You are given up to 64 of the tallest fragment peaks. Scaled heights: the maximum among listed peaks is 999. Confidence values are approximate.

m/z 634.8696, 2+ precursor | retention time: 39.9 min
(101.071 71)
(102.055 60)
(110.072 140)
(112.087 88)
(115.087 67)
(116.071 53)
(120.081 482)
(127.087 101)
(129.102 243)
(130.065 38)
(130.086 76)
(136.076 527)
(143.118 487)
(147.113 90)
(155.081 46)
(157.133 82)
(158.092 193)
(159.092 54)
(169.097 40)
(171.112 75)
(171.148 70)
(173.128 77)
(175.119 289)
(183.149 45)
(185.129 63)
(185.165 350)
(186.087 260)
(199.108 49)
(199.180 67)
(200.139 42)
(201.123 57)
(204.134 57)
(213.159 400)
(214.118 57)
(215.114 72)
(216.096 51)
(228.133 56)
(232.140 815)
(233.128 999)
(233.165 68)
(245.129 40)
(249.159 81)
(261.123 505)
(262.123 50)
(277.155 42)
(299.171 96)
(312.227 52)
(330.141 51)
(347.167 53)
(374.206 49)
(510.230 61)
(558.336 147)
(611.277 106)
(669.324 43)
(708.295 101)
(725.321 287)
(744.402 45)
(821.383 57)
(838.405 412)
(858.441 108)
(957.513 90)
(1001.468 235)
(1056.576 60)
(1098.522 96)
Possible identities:
  VLVVNADVLGNR (prob. 50%)
  VLVVNADVIGNR (prob. 50%)
Ions assigned for the first candidate: 213.159 is b2, 185.165 is a2, 175.119 is y1, 158.092 is y1-NH3, 558.336 is y5, 858.441 is y8, 957.513 is y9, 112.087 is immonium R-NH3, 1056.576 is y10, 312.227 is b3, 744.402 is y7

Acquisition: Digest: trypsin. The spectra were recorded with HCD fragmentation.